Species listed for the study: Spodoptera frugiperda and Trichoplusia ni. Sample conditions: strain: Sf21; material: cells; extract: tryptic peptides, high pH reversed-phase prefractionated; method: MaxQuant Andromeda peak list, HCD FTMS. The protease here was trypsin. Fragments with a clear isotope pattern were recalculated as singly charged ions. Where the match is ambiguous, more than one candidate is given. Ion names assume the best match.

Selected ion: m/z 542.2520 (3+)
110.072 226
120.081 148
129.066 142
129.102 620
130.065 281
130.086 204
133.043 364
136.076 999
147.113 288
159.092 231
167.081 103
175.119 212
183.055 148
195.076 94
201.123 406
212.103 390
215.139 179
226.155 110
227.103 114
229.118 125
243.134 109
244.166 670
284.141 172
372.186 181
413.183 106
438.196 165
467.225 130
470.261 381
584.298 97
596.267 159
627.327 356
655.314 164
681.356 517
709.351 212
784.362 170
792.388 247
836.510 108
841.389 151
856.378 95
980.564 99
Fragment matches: [(147.11, "y1"), (244.17, "y2"), (470.26, "y4"), (681.36, "y6"), (841.39, "y7"), (129.07, "b2"), (372.19, "b4"), (655.31, "b6"), (784.36, "b7"), (129.10, "y1-H2O"), (130.09, "y1-NH3"), (226.16, "y2-H2O"), (284.14, "y5-NH3++"), (120.08, "b3-H2O++"), (627.33, "a6"), (413.18, "int PWE"), (438.20, "int PNPE"), (133.04, "Imm-C(cam)"), (159.09, "Imm-W")]
Proposed sequence: AGKDPWEC(cam)PNPEPK (prob. 99%)
Modified residues: carbamidomethylation on C8
Calculated mass: 1623.7351 Da
Mass error: -0.6 ppm
Explained intensity: 53%
Bond coverage: 8 of 13
Observed mass: 1623.734 Da
Order taken from the database: A1-G2, K3-D4, P5-W6, P9-N10, P11-E12